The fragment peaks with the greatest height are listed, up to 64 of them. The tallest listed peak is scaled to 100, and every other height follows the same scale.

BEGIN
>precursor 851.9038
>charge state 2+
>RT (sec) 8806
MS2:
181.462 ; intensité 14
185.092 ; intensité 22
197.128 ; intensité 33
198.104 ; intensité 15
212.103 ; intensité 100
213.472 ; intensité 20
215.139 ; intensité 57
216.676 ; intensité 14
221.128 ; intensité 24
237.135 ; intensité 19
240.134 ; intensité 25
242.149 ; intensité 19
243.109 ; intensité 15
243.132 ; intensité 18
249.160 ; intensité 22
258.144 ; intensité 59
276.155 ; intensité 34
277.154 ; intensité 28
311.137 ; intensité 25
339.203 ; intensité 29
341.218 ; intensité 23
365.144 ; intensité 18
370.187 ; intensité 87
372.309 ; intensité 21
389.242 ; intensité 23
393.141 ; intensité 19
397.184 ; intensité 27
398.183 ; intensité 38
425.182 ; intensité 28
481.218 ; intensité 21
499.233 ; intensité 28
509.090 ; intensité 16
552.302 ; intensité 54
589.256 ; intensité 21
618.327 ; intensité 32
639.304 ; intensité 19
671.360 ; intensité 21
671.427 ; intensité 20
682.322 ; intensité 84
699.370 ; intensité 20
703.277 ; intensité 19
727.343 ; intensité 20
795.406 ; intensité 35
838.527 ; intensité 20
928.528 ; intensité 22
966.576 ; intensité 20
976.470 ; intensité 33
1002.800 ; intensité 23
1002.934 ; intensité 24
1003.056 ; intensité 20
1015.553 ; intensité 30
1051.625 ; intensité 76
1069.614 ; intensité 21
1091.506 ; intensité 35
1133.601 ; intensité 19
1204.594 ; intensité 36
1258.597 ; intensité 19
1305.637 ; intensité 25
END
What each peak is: 276.155 y(2); 389.242 y(3); 552.302 y(4); 699.370 y(5); 976.470 y(8); 1091.506 y(9); 1204.594 y(10); 1305.637 y(11); 212.103 b(3); 398.183 b(4); 499.233 b(5); 727.343 b(7); 258.144 y(2)-H2O; 481.218 b(5)-H2O; 370.187 a(4); 393.141 int. DGGY; 425.182 int. GGYF
Peptide call: PGGWTLDGGYFYIEK
Assignment confidence: highly likely
Next best: none
PTMs: none
Calculated mass: 1701.8039 Da
Precursor mass error: -6.4 ppm
Source protein: Porin domain-containing protein (CT0893, Q8KE01)
Location: 303-317
Organism: Chlorobaculum tepidum

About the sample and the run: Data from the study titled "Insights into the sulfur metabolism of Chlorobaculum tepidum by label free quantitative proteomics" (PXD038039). Organism of origin: Chlorobaculum tepidum TLS. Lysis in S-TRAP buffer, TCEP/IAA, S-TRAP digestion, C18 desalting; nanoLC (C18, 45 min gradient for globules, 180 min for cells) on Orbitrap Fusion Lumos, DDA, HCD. Experimental condition: material: whole cell lysate; time: 20 hours post incubation. Enzyme used for proteolysis: trypsin. Tandem mass spectra were obtained by HCD.